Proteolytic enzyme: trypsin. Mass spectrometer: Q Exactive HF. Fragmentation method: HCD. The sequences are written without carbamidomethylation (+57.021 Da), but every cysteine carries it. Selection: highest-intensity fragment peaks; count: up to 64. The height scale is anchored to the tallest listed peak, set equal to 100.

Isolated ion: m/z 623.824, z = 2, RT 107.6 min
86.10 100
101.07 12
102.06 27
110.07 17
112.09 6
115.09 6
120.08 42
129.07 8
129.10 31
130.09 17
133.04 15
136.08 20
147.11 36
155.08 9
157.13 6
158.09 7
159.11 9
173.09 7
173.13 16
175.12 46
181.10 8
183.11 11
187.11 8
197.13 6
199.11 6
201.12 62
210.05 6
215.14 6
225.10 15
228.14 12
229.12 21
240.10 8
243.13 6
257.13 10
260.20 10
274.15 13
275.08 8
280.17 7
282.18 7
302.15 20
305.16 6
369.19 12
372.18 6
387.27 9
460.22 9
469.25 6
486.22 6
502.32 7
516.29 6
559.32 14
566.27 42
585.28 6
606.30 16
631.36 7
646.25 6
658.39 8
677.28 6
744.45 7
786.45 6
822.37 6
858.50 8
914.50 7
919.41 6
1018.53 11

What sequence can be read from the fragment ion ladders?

The precursor is at m/z 623.824, its charge is 2+, and its neutral mass is 1245.633 Da.

y ions in order from the C-terminus, measured from water plus a proton (19.018):
y1 147.11: +128.09 = K
y2 260.20: +113.09 = L/I
y4 502.32: +242.12 = maybe E + L/I, or K + N, or N + Q; order not shown
y5 631.36: +129.04 = E
y6 744.45: +113.09 = L/I
y7 858.50: +114.05 = N
y8 1018.53: +160.03 = C(+57.02)
Final y -> MH+: 228.11 = maybe D + L/I, or E + V, or M + P; order not shown

These steps get as far as [228.11]CNLE[242.12]LK, leaving the gaps open. Leu and Ile weigh the same, so both are written L.

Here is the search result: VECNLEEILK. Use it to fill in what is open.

VE accounts for the 228.11 gap (calc. 228.111).
EI accounts for the 242.12 gap (calc. 242.127).
Whole peptide: calculated 1245.627 Da, measured 1245.633.

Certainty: 99%
Interpreted peaks:
m/z 86.10: L/I immonium
m/z 102.06: E immonium
m/z 129.10: y1-H2O
m/z 130.09: y1-NH3
m/z 133.04: C(cam) immonium
m/z 147.11: y1
m/z 201.12: a2
m/z 229.12: b2
m/z 260.20: y2
m/z 372.18: internal LEE
m/z 486.22: internal NLEE
m/z 502.32: y4
m/z 631.36: y5
m/z 744.45: y6
m/z 858.50: y7
m/z 1018.53: y8